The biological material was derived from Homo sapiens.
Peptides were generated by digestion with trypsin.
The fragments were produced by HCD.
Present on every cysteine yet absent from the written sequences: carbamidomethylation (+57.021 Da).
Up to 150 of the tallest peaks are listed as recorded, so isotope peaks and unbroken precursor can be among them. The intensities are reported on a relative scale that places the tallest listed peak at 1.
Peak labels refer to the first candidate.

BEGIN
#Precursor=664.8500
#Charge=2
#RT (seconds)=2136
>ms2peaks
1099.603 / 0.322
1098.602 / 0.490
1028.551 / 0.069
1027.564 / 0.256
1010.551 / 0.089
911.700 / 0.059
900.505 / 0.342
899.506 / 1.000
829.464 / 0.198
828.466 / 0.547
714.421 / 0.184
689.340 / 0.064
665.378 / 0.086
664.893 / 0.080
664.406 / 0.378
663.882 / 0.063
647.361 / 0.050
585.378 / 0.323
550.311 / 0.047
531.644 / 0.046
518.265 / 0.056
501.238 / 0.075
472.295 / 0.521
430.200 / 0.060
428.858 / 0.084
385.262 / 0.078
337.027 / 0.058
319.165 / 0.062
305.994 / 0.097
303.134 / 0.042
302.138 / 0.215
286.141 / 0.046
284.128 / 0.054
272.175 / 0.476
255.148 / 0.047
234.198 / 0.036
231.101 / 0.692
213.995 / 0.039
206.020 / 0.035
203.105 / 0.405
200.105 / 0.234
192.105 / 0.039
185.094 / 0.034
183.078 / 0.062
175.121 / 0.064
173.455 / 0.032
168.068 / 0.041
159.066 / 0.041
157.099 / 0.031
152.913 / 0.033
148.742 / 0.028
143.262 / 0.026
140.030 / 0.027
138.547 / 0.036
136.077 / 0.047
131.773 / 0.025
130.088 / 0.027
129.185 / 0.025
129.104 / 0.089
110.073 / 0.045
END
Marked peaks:
- y1 +R, 175.12
- y2 +P, 272.18
- y3 +L, 385.26
- y4 +S, 472.30
- y5 +I, 585.38
- y6 +Q(deam), 714.42
- y7 +N, 828.47
- y8 +A, 899.51
- y9 +Q, 1027.56
- y10 +A, 1098.60
- b2 +TE, 231.10
- b3 +A, 302.14
- b4 +Q, 430.20
- b5 +A, 501.24
- y2-NH3, 255.15
- b3-H2O, 284.13
- a2, 203.11
- int. AQ, 200.11
- y7 13C, 829.46
- y8 13C, 900.51
- y10 13C, 1099.60
Best candidate: TEAQANQ(deam)ISLPR 0.98
Calculated monoisotopic mass: 1327.6732 Da | Share of listed intensity explained: 74% | Organism: Homo sapiens | Precursor neutral mass: 1327.685 Da